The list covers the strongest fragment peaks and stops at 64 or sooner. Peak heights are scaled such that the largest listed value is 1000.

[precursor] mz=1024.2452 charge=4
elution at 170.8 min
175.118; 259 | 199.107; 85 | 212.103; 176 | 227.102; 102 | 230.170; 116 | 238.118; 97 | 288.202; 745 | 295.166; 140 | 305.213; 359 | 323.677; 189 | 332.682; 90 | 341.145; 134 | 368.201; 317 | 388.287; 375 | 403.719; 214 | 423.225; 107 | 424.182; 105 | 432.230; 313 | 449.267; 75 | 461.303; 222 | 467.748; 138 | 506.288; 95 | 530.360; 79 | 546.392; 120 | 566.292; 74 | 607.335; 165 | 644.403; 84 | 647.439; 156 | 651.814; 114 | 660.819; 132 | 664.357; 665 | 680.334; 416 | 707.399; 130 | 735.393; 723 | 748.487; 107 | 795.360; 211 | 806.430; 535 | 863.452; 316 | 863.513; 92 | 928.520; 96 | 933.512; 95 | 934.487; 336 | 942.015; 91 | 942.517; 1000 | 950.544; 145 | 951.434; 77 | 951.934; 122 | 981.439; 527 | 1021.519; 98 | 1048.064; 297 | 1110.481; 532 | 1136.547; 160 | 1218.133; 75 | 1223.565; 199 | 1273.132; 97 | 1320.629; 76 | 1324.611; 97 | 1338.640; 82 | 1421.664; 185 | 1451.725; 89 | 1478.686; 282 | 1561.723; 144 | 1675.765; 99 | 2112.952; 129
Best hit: (tmtpro)-GSGTGAAGASDTTIK(tmtpro)PNPENT(ph)GPTLEWDNYDLR, probability 99%
Monoisotopic mass: 4092.9563 Da | Share of listed intensity explained: 77%
Peak assignments: 175.118 y1+; 199.107 internal-PT; 212.103 internal-PN; 227.102 internal-PE; 288.202 y2+; 305.213 tag ion; 341.145 internal-NPE; 449.267 b2+; 506.288 b3+; 530.360 internal-K(tmtpro)P; 546.392 internal-IK(tmtpro); 566.292 y4+; 607.335 b4+; 644.403 internal-K(tmtpro)PN; 647.439 internal-TIK(tmtpro); 664.357 b5+; 680.334 y5+; 707.399 a6+; 735.393 b6+; 748.487 internal-TTIK(tmtpro); 795.360 y6+; 806.430 b7+; 863.452 b8+; 933.512 b15-H2O++; 934.487 b9+; 942.517 b15++; 951.434 y16-H3PO4++; 951.934 y16-H3PO4++ isotope; 981.439 y7+; 1021.519 b10+; 1048.064 b17++; 1110.481 y8+; 1136.547 b11+; 1218.133 b20++; 1223.565 y9+; 1273.132 y19-H3PO4++; 1320.629 b13-H2O+; 1324.611 y10+; 1338.640 b13+; 1421.664 y11+; 1451.725 b14+; 1478.686 y12+; 1561.723 y13-H3PO4+; 1675.765 y14-H3PO4+; 2112.952 y18-H3PO4+

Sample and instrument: The analysed material came from Homo sapiens. Sample conditions: method: TMTpro 18-plex, Orbitrap HCD MS2. Protein digestion was performed with trypsin. The spectra were recorded with HCD fragmentation.